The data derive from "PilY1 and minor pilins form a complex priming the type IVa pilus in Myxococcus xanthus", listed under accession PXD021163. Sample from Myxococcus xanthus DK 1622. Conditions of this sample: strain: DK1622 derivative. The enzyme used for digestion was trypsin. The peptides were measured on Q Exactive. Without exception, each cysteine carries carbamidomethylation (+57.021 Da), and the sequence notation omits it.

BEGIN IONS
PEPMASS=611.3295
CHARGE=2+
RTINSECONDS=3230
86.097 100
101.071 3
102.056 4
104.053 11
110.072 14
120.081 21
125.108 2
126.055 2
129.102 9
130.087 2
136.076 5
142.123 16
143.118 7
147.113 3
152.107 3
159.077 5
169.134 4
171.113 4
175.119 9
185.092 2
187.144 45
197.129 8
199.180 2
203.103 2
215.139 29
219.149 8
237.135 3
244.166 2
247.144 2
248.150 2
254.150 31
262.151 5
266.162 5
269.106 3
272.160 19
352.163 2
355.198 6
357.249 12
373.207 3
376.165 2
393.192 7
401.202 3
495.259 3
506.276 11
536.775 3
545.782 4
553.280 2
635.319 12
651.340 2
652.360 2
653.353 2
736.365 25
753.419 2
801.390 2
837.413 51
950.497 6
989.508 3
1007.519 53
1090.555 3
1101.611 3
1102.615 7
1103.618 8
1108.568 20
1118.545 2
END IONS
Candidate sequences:
#1 ITGLTTEIMSR (confident, 99%)
Modifications: none
Chemical formula: C51H92N14O18S
Matched intensity: 74%
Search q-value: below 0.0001
Organism: Myxococcus xanthus
Measured neutral mass: 1220.644 Da
Residues whose order the peaks leave open: none
Identified fragments: imm L/I 86.10 | y9 1007.52 | y7 837.41 | a2 187.14 | b3-H2O 254.15 | b2 215.14 | y6 736.37 | y10 1108.57 | b3 272.16 | y5 635.32 | imm M 104.05 | y4 506.28 | y1 175.12 | b2-H2O 197.13 | y3 393.19 | int GL-CO 143.12 | y8 950.50 | int TG 159.08 | y2 262.15 | int GL 171.11 | y10-H2O++ 545.78 | imm E 102.06 | y9-H2O 989.51 | int TGLT 373.21 | y10-H2O 1090.56 | y9-H2O++ 495.26 | y3-NH3 376.17 | a3 244.17 | int TT 203.10 | int TT-H2O 185.09